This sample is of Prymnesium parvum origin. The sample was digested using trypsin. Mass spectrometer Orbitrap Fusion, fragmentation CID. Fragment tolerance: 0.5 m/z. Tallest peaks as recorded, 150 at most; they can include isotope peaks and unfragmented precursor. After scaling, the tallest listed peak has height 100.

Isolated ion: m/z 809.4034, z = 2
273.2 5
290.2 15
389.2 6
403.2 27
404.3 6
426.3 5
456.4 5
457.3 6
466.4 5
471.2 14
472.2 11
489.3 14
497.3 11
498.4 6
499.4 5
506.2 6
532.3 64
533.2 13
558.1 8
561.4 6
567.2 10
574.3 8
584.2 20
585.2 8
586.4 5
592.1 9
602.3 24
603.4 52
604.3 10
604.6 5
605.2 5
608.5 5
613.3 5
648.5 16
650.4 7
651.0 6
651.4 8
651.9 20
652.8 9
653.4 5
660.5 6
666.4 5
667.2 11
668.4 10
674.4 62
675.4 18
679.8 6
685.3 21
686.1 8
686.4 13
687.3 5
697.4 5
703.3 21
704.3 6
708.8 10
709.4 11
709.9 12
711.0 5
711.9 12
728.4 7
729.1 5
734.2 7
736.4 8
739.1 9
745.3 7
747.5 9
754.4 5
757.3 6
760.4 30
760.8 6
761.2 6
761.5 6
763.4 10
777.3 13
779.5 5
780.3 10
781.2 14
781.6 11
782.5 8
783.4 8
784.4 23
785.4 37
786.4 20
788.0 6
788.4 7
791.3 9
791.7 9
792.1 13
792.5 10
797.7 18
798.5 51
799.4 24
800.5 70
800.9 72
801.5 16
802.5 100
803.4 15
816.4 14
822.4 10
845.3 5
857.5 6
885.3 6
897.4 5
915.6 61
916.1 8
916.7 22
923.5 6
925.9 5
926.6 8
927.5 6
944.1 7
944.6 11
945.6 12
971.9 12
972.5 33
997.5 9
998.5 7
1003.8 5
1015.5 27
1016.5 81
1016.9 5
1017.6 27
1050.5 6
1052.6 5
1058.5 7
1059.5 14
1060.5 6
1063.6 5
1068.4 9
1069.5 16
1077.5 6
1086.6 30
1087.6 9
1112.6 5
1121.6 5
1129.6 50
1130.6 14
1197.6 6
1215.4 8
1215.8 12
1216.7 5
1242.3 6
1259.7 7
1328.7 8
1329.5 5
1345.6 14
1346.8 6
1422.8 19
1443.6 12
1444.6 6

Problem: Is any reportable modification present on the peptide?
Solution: No modifications to list.

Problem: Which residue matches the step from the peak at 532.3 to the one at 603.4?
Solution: A residue mass of 71.0, that of alanine (A), matches the observed gap of 71.1.

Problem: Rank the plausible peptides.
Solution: {"SNASELTIQAAELDR": 0.99}

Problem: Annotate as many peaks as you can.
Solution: 290.2 is y2; 403.2 is y3; 532.3 is y4; 603.4 is y5; 674.4 is y6; 802.5 is y7; 915.6 is y8; 1016.5 is y9; 1129.6 is y10; 1345.6 is y12; 489.3 is b5; 602.3 is b6; 703.3 is b7; 816.4 is b8; 944.6 is b9; 1015.5 is b10; 1086.6 is b11; 1215.8 is b12; 1328.7 is b13; 1443.6 is b14; 784.4 is y7-H2O; 785.4 is y7-NH3; 1112.6 is y10-NH3; 471.2 is b5-H2O; 584.2 is b6-H2O; 685.3 is b7-H2O; 798.5 is b8-H2O; 997.5 is b10-H2O; 1069.5 is b11-NH3; 1197.6 is b12-H2O; 574.3 is a6; 788.4 is a8; 800.5 is p-H2O++; 404.3 is y3 13C; 533.2 is y4 13C; 604.3 is y5 13C; 675.4 is y6 13C; 704.3 is b7 13C; 786.4 is y7-NH3 13C; 803.4 is y7 13C; 1087.6 is b11 13C; 1130.6 is y10 13C; 1216.7 is b12 13C; 1329.5 is b13 13C; 1444.6 is b14 13C

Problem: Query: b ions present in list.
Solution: b5, b6, b7, b8, b9, b10, b11, b12, b13 and b14.

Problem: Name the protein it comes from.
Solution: ATP-dependent Clp protease proteolytic subunit (AB1Y20_011583, A0AB34IJG3), residues 189 to 203.

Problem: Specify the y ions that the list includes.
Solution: y2, y3, y4, y5, y6, y7, y8, y9, y10 and y12.

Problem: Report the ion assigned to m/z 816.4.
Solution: Peak at m/z 816.4, assigned b8: the first 8 residues (SNASELTI), charge 1+.